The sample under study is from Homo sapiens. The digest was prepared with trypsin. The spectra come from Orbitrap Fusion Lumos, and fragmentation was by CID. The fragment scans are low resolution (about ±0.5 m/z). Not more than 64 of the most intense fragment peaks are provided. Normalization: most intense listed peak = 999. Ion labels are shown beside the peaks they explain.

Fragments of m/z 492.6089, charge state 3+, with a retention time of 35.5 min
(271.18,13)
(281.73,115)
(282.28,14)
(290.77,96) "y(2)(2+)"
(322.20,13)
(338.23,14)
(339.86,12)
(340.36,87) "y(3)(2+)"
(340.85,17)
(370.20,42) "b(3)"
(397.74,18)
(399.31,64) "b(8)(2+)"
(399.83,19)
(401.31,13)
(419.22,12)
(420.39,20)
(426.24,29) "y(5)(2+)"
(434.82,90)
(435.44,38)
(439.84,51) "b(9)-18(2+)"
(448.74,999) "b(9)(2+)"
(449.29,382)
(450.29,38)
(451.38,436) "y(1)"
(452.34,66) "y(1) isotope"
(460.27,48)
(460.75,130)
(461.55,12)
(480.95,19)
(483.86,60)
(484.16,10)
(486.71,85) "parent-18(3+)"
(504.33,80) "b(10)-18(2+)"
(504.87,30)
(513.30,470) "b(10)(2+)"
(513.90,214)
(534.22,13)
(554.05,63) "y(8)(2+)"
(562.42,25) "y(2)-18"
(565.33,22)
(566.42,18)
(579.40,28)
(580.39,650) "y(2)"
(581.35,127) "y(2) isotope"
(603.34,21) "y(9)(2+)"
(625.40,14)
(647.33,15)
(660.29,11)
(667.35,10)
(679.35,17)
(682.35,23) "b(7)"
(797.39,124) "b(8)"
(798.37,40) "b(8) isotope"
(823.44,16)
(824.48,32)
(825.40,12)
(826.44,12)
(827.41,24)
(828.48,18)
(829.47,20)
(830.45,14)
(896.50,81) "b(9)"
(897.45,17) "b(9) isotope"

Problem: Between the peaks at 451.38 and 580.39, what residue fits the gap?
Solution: A residue mass of 129.04, that of glutamate (E), matches the observed gap of 129.01.

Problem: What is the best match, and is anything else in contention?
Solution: NRVPSAGDVEK[TMTpro] 99%